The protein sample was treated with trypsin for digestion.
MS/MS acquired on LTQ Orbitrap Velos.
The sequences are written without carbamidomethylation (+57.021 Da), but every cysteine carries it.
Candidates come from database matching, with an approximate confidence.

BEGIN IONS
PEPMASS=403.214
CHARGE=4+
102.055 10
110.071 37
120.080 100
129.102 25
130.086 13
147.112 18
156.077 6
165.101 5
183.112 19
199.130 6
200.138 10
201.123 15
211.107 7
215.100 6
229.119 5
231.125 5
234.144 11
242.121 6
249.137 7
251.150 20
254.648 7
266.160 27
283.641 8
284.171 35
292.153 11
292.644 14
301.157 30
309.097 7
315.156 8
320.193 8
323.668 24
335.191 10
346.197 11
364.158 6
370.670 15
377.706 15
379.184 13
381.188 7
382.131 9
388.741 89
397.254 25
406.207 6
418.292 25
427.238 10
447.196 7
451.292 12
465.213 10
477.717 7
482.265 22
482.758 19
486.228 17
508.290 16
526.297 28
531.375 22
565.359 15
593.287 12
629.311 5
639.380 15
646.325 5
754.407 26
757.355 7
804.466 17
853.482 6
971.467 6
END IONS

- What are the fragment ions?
  147.112 is y1 | 284.171 is y2 | 397.254 is y3 | 199.130 is y3^2 | 526.297 is y4 | 639.380 is y5 | 320.193 is y5^2 | 754.407 is y6 | 377.706 is y6^2 | 853.482 is y7 | 427.238 is y7^2 | 266.160 is b2 | 381.188 is b3 | 629.311 is b5 | 315.156 is b5^2 | 757.355 is b6 | 379.184 is b6^2 | 971.467 is b8 | 486.228 is b8^2 | 129.102 is y1-H2O | 130.086 is y1-NH3 | 508.290 is y4-H2O | 254.648 is y4-H2O^2 | 482.265 is y8-H2O^2 | 482.758 is y8-NH3^2 | 249.137 is b2-NH3 | 364.158 is b3-NH3 | 465.213 is b4-NH3 | 370.670 is b6-NH3^2 | 477.717 is b8-NH3^2 | 201.123 is internal-DL-CO | 215.100 is internal-VD | 229.119 is internal-DL | 251.150 is internal-LH | 102.055 is immonium E | 110.071 is immonium H | 120.080 is immonium F

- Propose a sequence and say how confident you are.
  KHDTFQVDLELHK [firm, 99%]